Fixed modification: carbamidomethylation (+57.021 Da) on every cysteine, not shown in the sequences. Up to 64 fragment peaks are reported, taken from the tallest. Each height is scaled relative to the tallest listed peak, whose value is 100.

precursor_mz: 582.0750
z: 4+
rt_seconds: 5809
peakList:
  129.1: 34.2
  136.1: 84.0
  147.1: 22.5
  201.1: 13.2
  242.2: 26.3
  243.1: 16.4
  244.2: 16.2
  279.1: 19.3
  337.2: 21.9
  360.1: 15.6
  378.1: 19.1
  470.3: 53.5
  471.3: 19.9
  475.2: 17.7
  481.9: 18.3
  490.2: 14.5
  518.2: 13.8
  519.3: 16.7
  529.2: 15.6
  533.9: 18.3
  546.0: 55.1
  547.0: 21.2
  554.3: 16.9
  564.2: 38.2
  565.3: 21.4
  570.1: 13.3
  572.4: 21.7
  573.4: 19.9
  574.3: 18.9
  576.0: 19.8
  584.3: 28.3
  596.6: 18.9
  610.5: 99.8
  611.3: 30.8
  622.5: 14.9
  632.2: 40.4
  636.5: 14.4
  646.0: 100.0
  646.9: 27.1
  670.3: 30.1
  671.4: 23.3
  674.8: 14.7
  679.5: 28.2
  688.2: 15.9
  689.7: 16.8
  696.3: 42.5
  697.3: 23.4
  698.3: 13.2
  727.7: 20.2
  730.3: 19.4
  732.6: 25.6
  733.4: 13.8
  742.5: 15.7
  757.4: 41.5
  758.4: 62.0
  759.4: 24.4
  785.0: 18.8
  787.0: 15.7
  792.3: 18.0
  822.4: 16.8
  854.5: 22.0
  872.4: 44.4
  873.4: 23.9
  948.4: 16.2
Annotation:
129.1: y(1)-H2O+
136.1: imm. Y
147.1: y(1)+
242.2: b(2)+
470.3: y(4)+
471.3: y(4)+ isotope
481.9: b(9)++
546.0: b(10)++
554.3: y(10)++
610.5: b(11)++
646.0: b(12)++
670.3: y(6)+
757.4: y(7)+
785.0: b(14)++
854.5: y(8)-H2O+
872.4: y(8)+
Suggested sequence: LKSQVVHVAQEAYDSSLPLIK 0.99
Mods: none
Chemical formula: C105H173N27O32
Calculated monoisotopic mass: 2324.2740 Da
Precursor error: -1.3 ppm
Source protein: Serine/threonine-protein kinase MRCK beta (Cdc42bpb, Q7TT50)
Protein positions: 1222-1242
Stretches of unproven order: L1-K2, S3-A9, S16-L17, P18-I20

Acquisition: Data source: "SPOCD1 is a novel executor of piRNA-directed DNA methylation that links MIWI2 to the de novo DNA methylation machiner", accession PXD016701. Sample: Mus musculus. The study asks how the piRNA-guided protein MIWI2 directs de novo DNA methylation of young transposable elements in male foetal germ cells. Anti-HA affinity purifications from foetal testes of mice carrying HA-tagged SPOCD1 were compared with the same purification from wild-type testes to find SPOCD1-associated proteins, with lysates treated with benzonase. Sample conditions: material: foetal testis; time: embryonic day 16.5; genotype: Spocd1 HA-tagged (Spocd1HA/+); treatment: benzonase; extract: anti-HA immunoprecipitation. Enzyme: trypsin. The instrument was Orbitrap Fusion Lumos, and the fragmentation method was HCD. Expect fragment mass errors of up to 0.5 m/z.